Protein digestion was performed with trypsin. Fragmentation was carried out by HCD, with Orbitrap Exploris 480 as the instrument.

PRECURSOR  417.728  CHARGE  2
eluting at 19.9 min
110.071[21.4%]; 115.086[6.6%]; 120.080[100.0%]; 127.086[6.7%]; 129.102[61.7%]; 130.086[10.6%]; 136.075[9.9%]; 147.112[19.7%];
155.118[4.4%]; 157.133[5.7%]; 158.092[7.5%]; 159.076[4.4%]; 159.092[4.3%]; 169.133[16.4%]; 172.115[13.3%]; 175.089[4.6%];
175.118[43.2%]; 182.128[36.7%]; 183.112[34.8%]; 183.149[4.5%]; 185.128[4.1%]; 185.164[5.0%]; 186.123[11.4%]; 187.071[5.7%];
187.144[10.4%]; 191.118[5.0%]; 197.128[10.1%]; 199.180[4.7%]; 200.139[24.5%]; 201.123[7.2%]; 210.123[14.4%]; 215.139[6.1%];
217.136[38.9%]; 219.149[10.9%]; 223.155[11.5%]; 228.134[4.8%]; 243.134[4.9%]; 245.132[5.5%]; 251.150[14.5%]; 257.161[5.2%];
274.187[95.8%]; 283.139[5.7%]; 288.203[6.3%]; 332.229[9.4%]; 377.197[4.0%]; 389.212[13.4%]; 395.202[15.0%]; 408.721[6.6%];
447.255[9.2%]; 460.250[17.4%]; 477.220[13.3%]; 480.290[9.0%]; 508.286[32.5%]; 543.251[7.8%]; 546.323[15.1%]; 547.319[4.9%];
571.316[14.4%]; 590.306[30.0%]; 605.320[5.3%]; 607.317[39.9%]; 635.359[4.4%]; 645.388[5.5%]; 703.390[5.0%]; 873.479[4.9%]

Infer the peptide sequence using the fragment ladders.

Charge 2+ and m/z 417.728 put the neutral mass of the precursor at 833.441 Da.

y-ion series, C-terminus onward, starting at 19.018 (water plus a proton):
y1 175.118: +156.100 = R
y2 274.187: +99.069 = V
y3 389.212: +115.025 = D
y4 460.250: +71.038 = A
y5 607.317: +147.067 = F
Beyond the last y ion, up to the whole peptide (MH+): 227.13 = possibly A + R, or L/I + N, or Q + V (order not shown)

Partial sequence: <gap 227.13>FADVR.

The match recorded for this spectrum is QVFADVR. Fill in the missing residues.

227.13: QV, 227.127 by calculation
Whole peptide: calculated 833.440 Da, measured 833.441.

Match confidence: almost certain
Peak annotations:
* 175.118 = y1 +R
* 274.187 = y2 +V
* 389.212 = y3 +D
* 460.250 = y4 +A
* 607.317 = y5 +F
* 228.134 = b2 +QV
* 158.092 = y1-NH3
* 257.161 = y2-NH3
* 210.123 = b2-H2O
* 543.251 = b5-H2O
* 200.139 = a2
* 408.721 = precursor-H2O++
* 120.080 = imm. F